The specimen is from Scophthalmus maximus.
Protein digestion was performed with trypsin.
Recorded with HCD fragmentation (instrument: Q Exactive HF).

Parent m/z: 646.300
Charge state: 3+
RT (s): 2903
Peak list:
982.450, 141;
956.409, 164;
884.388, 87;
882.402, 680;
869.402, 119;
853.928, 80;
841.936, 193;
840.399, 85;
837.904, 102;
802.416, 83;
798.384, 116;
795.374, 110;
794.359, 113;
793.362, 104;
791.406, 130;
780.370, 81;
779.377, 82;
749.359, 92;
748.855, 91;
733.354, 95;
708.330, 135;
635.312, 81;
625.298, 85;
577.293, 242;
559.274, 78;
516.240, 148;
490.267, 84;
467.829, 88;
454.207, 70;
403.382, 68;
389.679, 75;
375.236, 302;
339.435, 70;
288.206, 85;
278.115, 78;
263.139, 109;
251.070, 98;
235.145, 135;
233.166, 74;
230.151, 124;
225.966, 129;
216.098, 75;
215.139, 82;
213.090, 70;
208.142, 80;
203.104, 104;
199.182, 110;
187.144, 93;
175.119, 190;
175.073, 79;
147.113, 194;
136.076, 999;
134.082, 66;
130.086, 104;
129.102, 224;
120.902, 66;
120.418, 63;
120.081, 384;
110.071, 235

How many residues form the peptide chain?
The peptide is 17 residues long.

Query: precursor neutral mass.
1935.878 Da, from (m/z − 1.00728) × 3.

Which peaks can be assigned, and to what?
136.076  Y immonium
175.073  b2+
175.119  y1+
235.145  int. YV-CO
263.139  int. YV
278.115  int. YN
288.206  y2+
375.236  y3+
389.679  y7-NH3++
490.267  y4+
516.240  b5+
559.274  y5-H2O+
577.293  y5+
708.330  y6+
793.362  b7+
795.374  y7+
882.402  y8+
956.409  b8+

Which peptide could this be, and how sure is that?
- SSNNIYNYVSSMSN[Deamidated]SLR 0.90

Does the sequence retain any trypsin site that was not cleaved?
Count: 0.

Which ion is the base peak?
mz=136.076; ion=Y immonium; description=the immonium ion of tyrosine